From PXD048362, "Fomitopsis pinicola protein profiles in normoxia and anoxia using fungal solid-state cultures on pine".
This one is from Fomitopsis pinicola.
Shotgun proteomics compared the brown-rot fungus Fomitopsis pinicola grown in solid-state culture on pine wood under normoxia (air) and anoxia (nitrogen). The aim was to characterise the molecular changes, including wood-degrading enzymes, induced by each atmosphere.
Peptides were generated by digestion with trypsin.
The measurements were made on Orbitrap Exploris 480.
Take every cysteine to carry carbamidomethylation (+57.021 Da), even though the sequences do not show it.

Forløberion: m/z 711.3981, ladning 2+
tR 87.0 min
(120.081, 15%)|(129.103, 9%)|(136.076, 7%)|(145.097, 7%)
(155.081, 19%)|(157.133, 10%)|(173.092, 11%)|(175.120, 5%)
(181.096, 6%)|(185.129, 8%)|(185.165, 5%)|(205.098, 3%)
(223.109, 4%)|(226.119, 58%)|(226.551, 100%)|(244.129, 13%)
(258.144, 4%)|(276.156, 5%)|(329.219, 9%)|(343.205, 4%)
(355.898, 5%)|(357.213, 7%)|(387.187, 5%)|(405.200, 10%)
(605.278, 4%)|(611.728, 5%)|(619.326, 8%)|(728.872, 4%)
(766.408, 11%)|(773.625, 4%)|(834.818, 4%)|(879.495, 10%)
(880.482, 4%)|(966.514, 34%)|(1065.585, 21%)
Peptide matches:
1. ATALVSLFTLEEK [very high]
Mods: none
Monoisotopic mass: 1420.7813 Da
Bond coverage: 9 of 12
Order not fixed by the main ion series: A1-T2, T9-L10, E12-K13
Ion assignments: [(120.081, "immonium F"), (129.103, "y1-18"), (145.097, "a2"), (155.081, "b2-18"), (157.133, "int(AL-28)"), (173.092, "b2"), (185.129, "int(AL)"), (226.119, "b3-18"), (244.129, "b3"), (258.144, "y2-18"), (276.156, "y2"), (329.219, "a4"), (357.213, "b4"), (387.187, "y3-18"), (405.200, "y3"), (619.326, "y5"), (766.408, "y6"), (879.495, "y7"), (966.514, "y8"), (1065.585, "y9")]